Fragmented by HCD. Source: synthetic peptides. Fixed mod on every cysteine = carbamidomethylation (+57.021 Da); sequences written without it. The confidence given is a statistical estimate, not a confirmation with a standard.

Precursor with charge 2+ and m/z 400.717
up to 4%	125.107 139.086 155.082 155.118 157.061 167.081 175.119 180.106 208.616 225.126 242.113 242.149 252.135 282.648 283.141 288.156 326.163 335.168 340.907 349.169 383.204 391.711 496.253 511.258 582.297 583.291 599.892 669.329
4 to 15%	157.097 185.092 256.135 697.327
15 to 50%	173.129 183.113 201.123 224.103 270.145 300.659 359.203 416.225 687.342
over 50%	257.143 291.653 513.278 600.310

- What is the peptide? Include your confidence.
  LSSPGPSR - confident, 99%

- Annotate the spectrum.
  513.28 = y5 | 257.14 = y5^2 | 291.65 = y6-H2O^2 | 600.31 = y6 | 687.34 = y7 | 300.66 = y6^2 | 416.23 = y4 | 359.20 = y3 | 270.15 = b3-H2O | 183.11 = b2-H2O | 173.13 = a2 | 224.10 = SPG-H2O internal | 201.12 = b2 | 185.09 = SP internal | 157.10 = SP-CO internal | 669.33 = y7-H2O | 175.12 = y1 | 496.25 = y5-NH3 | 582.30 = y6-H2O | 208.62 = y4^2 | 155.08 = PG internal | 167.08 = SP-H2O internal | 242.11 = SPG internal | 252.14 = PGP internal | 335.17 = y7-H2O^2 | 391.71 = parent-H2O^2 | 288.16 = b3

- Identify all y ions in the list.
  y1, y3, y4, y5, y6 and y7.

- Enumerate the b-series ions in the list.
  b2 and b3.